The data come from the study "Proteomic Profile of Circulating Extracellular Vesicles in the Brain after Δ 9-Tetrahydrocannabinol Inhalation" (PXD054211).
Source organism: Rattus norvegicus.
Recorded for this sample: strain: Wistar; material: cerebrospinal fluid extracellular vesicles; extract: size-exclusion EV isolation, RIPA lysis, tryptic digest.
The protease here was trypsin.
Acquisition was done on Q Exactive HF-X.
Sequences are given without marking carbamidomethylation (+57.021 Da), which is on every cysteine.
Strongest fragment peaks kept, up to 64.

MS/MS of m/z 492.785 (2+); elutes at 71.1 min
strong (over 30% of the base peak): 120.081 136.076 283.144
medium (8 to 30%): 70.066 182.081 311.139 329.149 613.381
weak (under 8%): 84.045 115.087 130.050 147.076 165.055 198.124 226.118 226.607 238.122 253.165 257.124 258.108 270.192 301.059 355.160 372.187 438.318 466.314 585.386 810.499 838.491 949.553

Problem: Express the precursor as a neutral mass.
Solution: Mass (neutral) 983.555 Da, computed as (m/z − 1.00728) × 2.

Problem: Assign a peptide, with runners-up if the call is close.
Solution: IRPVFPQQ
ID confidence: high

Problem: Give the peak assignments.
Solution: {"immonium P": 70.066, "immonium Q-NH3": 84.045, "immonium F": 120.081, "y1-NH3": 130.050, "y1": 147.076, "b2-NH3": 253.165, "y2-H2O": 257.124, "y2-NH3": 258.108, "b2": 270.192, "y3-NH3": 355.160, "y3": 372.187, "a4": 438.318, "b4": 466.314, "a5": 585.386, "b5": 613.381, "a7": 810.499, "b7": 838.491}

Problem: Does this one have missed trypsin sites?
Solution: No missed sites.

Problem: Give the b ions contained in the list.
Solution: b2, b4, b5 and b7.

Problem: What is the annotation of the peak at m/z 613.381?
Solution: That peak, m/z 613.381, is b5: the first 5 residues (IRPVF), charge 1+.